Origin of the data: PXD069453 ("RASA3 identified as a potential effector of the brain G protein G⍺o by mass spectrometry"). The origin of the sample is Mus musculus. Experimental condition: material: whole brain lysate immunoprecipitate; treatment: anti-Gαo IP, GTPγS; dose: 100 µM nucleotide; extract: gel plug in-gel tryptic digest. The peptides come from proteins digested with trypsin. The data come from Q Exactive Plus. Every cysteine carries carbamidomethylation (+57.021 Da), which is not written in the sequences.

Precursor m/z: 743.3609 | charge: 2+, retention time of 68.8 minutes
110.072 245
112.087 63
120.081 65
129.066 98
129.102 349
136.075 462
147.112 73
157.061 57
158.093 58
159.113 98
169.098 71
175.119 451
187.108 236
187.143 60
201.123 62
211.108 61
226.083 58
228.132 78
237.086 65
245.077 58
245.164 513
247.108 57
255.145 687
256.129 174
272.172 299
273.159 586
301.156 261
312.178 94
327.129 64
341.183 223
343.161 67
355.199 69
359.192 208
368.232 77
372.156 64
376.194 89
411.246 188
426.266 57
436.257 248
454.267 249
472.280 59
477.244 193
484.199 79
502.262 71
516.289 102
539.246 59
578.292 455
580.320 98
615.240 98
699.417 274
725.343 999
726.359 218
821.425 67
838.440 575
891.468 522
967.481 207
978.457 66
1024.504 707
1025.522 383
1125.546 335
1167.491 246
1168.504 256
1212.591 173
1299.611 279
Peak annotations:
175.119 → y1 +R
376.194 → y3 +SN
477.244 → y4 +T
578.292 → y5 +T
838.440 → y7 +IF
967.481 → y8 +E
1024.504 → y9 +G
1125.546 → y10 +T
1212.591 → y11 +S
1299.611 → y12 +S
187.108 → b2 +VS
158.093 → y1-NH3
169.098 → b2-H2O
256.129 → b3-H2O
343.161 → b4-H2O
159.113 → a2
112.087 → imm(R-NH3)
120.081 → imm(F)
First choice: VSSSTGEIFTTSNR (firm, 99%)
Mods: none | Molecular formula: C61H100N18O25 | Monoisotopic mass: 1484.7107 Da | Mass error: -2.3 ppm | Share of listed intensity explained: 32% | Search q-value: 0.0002 | Protein: Protocadherin 9 (Pcdh9, F8VPK8) | Protein positions: 78-91 | Taxon: Mus musculus | Order taken from the database: V1-S2, I8-F9, S12-N13